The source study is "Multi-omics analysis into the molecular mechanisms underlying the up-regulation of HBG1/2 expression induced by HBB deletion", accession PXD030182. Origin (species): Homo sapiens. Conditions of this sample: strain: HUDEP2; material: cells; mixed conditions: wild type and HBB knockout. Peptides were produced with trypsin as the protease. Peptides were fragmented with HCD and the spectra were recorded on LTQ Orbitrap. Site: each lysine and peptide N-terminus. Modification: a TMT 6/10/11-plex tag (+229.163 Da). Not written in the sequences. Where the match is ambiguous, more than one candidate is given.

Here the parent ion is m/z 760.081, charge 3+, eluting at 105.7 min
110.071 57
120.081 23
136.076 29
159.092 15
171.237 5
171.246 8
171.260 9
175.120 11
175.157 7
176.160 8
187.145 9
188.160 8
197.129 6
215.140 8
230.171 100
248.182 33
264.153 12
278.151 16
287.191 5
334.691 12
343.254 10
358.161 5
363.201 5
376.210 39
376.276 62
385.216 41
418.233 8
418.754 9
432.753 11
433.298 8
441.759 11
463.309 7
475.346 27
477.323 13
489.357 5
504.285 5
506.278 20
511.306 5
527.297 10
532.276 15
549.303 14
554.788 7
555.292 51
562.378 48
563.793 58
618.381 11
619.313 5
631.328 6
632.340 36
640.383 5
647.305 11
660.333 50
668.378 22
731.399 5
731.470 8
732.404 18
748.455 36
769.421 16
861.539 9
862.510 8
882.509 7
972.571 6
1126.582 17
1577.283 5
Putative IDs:
1) MGHLTLEDYQIWSVK, probability 99%
PTMs: only the fixed ones | Theoretical neutral mass: 2277.2233 Da | Intensity explained: 66% | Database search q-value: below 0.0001 | Taxon: Homo sapiens | Residues whose order the peaks leave open: M1-G2, Y9-Q10
Fragment ions: H immonium at 110.071; Y immonium at 136.076; W immonium at 159.092; int. LT-CO at 187.145; int. LT-H2O at 197.129; int. LT at 215.140; cleaved tag at 230.171; b3 2+ at 278.151; b4 2+ at 334.691; int. LED at 358.161; b5-H2O 2+ at 376.210; y1 at 376.276; b5 2+ at 385.216; b2 at 418.233; b6-H2O 2+ at 432.753; b6 2+ at 441.759; y2 at 475.346; b7 2+ at 506.278; a3 at 527.297; b8-H2O 2+ at 554.788; b3 at 555.292; y3 at 562.378; b8 2+ at 563.793; a4 at 640.383; b4 at 668.378; y4 at 748.455; b5 at 769.421; y5 at 861.539; b6 at 882.509; y6-NH3 at 972.571; b8 at 1126.582